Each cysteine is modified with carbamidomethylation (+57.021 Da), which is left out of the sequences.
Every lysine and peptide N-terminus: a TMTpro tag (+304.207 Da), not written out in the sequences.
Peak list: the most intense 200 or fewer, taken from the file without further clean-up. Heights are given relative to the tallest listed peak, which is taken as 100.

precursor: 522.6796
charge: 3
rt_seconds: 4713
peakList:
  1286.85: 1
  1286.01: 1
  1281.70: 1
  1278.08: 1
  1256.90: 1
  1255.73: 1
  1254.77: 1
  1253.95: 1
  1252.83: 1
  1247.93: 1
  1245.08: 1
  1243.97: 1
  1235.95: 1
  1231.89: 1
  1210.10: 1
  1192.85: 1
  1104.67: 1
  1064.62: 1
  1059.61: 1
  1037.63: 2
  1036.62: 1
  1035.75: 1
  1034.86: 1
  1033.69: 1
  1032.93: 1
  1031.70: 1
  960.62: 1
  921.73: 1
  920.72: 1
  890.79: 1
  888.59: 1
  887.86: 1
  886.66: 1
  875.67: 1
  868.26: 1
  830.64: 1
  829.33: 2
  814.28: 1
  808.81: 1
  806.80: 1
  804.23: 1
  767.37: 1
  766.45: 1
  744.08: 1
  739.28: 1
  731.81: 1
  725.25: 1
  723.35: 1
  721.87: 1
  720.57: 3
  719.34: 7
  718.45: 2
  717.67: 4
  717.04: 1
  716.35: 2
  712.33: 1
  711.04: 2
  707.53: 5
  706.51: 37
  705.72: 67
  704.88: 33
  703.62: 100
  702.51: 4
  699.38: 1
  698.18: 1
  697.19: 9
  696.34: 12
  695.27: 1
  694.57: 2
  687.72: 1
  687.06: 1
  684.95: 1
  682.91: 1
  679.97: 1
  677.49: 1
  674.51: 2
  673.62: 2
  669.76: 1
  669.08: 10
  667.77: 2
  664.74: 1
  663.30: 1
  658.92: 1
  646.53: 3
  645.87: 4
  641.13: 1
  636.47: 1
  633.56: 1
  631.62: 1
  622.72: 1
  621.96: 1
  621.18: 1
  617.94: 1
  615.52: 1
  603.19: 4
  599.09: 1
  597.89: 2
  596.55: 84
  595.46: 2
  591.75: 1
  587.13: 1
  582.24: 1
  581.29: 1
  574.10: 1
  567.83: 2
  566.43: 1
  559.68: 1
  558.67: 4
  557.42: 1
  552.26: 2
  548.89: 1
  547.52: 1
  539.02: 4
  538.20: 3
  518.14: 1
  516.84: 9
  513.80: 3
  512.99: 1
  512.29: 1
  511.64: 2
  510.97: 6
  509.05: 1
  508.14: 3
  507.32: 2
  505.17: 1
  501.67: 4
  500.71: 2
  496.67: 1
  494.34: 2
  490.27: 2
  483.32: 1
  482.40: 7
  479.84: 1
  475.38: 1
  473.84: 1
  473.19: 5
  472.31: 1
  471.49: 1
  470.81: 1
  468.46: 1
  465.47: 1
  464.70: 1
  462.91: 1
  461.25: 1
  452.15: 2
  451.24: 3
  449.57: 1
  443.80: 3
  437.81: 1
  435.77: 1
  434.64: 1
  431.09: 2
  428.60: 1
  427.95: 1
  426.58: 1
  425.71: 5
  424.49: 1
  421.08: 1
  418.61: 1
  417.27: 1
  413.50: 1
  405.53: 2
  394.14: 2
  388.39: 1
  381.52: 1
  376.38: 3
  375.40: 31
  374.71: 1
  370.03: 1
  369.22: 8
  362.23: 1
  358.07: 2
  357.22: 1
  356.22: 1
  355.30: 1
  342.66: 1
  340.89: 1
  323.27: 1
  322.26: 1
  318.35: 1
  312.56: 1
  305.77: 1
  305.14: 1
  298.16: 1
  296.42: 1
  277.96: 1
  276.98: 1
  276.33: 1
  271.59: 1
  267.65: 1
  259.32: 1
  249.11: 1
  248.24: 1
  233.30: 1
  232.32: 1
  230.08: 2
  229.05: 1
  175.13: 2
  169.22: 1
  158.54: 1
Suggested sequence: KLIIDVTR (99%)
Molecular formula: C59[13C]14H130N14[15N]4O18 | Calculated mass: 1565.0162 Da | Precursor error: +0.5 ppm | Explained intensity: 27% | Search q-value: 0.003 | From protein: Ras GTPase-activating-like protein IQGAP2 (Iqgap2, Q3UQ44) | Taxon: Mus musculus | Measured neutral mass: 1565.017 Da | Order taken from the database: none
Assignments: y1 at 175.13, y3 at 375.40, y5 at 603.19, y6 at 716.35, y7 at 829.33, b1^2 at 369.22, b3^2 at 482.40, b4^2 at 539.02, b5^2 at 596.55, b6^2 at 645.87, b7^2 at 696.34, prec-18^3 at 516.84, y3 13C at 376.38

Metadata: Sample origin: Mus musculus. Conditions of this sample: material: liver; mixed channels: liver from 8 mouse strains (129S1/SvImJ, A/J, C57BL/6J, CAST/EiJ, NOD/ShiLtJ, NZO/HlLtJ, PWK/PhJ, WSB/EiJ). Proteins were proteolysed with trypsin. The peptide ions were fragmented by CID; the mass spectrometer was Orbitrap Eclipse. Fragment tolerance: 0.5 m/z.